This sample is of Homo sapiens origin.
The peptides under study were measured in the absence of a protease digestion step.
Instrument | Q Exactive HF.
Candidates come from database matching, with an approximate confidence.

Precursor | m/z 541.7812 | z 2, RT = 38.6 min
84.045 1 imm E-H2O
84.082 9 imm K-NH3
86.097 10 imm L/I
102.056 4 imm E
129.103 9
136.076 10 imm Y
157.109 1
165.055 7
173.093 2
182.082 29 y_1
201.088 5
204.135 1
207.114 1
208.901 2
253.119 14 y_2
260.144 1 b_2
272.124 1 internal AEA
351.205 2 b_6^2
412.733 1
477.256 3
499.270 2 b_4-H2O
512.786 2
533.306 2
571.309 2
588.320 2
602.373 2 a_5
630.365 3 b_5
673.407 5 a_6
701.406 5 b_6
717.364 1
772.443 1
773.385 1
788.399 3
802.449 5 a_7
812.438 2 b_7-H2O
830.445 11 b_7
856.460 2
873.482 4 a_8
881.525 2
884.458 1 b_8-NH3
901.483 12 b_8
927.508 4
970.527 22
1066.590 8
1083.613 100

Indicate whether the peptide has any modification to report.
No reportable modification.

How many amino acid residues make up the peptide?
Residue count: 9.

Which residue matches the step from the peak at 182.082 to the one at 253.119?
A difference of 71.037 is observed; it matches alanine (A), residue mass 71.037.

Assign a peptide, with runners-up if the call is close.
KMKEIAEAY - 99%

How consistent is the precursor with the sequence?
The calculated value is m/z 541.7812, and the resulting error is +0.1 ppm.

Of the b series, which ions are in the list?
b2, b5, b6, b7 and b8.